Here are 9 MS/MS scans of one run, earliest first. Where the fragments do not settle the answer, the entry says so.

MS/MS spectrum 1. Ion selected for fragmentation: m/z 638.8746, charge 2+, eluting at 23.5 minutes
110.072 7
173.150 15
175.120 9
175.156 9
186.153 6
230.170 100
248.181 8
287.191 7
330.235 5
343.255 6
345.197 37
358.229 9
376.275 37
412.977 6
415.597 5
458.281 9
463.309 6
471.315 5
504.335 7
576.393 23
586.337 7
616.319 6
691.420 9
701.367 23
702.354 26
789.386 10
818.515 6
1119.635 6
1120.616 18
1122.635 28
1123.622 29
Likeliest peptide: (tmt)-GALDDISK(tmt)
ID confidence: high
Calculated mass: 1275.7440 Da | Order not fixed by the main ion series: none
Annotated peaks:
* 230.170 = whole tag
* 287.191 = b1
* 330.235 = a2
* 358.229 = b2
* 376.275 = y1
* 463.309 = y2
* 471.315 = b3
* 576.393 = y3
* 586.337 = b4
* 691.420 = y4
* 701.367 = b5

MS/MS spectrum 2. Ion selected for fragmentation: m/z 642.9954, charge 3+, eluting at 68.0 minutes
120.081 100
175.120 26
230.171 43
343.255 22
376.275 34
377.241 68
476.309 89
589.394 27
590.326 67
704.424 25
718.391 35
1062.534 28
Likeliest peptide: (tmt)-FVIDDQDFQNSLTR
ID confidence: high
Calculated mass: 1925.9686 Da | Order not fixed by the main ion series: D5-D7, N10-T13
Annotated peaks:
* 120.081 = F immonium
* 175.120 = y1
* 230.171 = whole tag
* 377.241 = b1
* 476.309 = b2
* 589.394 = b3
* 590.326 = y5
* 704.424 = b4
* 718.391 = y6
* 1062.534 = b7

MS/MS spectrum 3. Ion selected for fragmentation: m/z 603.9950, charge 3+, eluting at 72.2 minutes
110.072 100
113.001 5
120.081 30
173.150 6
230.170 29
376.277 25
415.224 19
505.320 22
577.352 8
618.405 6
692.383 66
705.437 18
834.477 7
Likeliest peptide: (tmt)-SFLDHFESLEK(tmt)
ID confidence: high
Calculated mass: 1808.9714 Da | Order not fixed by the main ion series: S1-L3
Annotated peaks:
* 110.072 = H immonium
* 120.081 = F immonium
* 230.170 = whole tag
* 376.277 = y1
* 415.224 = b5^2+
* 505.320 = y2
* 577.352 = b3
* 618.405 = y3
* 692.383 = b4
* 705.437 = y4
* 834.477 = y5

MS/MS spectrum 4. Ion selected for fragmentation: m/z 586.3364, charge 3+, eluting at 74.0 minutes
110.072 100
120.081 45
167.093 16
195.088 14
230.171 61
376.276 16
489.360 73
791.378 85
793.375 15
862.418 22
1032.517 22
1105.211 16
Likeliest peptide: (tmt)-MSVEDAIGHVLK(tmt)
ID confidence: fairly high
Calculated mass: 1755.9959 Da | Order not fixed by the main ion series: M1-D5, I7-G8, H9-V10
Annotated peaks:
* 110.072 = H immonium
* 167.093 = internal GH-28
* 195.088 = internal GH
* 230.171 = whole tag
* 376.276 = y1
* 489.360 = y2
* 791.378 = b5
* 862.418 = b6
* 1032.517 = b8

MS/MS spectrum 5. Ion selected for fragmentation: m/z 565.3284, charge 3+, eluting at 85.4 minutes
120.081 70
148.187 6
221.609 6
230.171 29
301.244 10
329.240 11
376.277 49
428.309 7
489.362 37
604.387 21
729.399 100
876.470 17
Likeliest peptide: (tmt)-VVADDFLTDIK(tmt)
ID confidence: high
Calculated mass: 1692.9704 Da | Order not fixed by the main ion series: A3-D5, L7-T8
Annotated peaks:
* 120.081 = F immonium
* 230.171 = whole tag
* 301.244 = a1
* 329.240 = b1
* 376.277 = y1
* 428.309 = b2
* 489.362 = y2
* 604.387 = y3
* 729.399 = b5
* 876.470 = b6

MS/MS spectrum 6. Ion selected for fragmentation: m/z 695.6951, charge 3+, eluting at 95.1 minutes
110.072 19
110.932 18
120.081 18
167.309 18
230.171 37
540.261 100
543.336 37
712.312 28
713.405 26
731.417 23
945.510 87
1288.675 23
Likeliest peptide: (tmt)-ALETSVDLITTGDFMSR
ID confidence: fairly high
Calculated mass: 2084.0663 Da | Order not fixed by the main ion series: A1-E3, T4-S5, V6-D7, L8-T11, G12-D13, F14-R17
Annotated peaks:
* 120.081 = F immonium
* 230.171 = whole tag
* 540.261 = y4
* 543.336 = b3
* 712.312 = y6
* 713.405 = b5-18
* 731.417 = b5
* 945.510 = b7

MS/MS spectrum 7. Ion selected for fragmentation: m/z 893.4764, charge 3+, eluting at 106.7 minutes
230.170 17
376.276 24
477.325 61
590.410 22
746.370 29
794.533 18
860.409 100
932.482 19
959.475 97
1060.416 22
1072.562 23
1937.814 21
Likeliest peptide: (tmt)-WNTDNVLTTEVTLEDQLTK(tmt)
ID confidence: fairly high
Calculated mass: 2677.4216 Da | Order not fixed by the main ion series: W1-D4, T8-Q16
Annotated peaks:
* 230.170 = whole tag
* 376.276 = y1
* 477.325 = y2
* 590.410 = y3
* 746.370 = b4
* 860.409 = b5
* 959.475 = b6
* 1072.562 = b7

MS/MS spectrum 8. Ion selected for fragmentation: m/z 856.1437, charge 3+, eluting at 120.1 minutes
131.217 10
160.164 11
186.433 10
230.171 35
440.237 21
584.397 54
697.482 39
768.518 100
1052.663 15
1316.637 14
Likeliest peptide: (tmt)-LGLALAIGGGVVNSALYNVDAGHR
ID confidence: fairly high
Calculated mass: 2565.4230 Da | Order not fixed by the main ion series: L1-A4, I7-G10, N13-D20, A21-R24
Annotated peaks:
* 230.171 = whole tag
* 440.237 = y4
* 584.397 = b4
* 697.482 = b5
* 768.518 = b6
* 1052.663 = b10
* 1316.637 = y12

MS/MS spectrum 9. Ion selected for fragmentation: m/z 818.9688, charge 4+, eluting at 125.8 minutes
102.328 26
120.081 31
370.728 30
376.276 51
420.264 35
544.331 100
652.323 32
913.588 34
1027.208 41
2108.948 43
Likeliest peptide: (tmt)-SINPVVTGLFGAVAGAASVFGNTPLDVIK(tmt)
ID confidence: low
Annotated peaks:
* 120.081 = F immonium
* 376.276 = y1
* 544.331 = b3
* 913.588 = y6

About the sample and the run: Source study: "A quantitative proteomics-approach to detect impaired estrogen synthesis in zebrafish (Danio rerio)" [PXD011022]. Taxon: Danio rerio. The sample: material: testis; time: 21 days exposure. Proteolysis was carried out with trypsin. Instrument of acquisition: Q Exactive.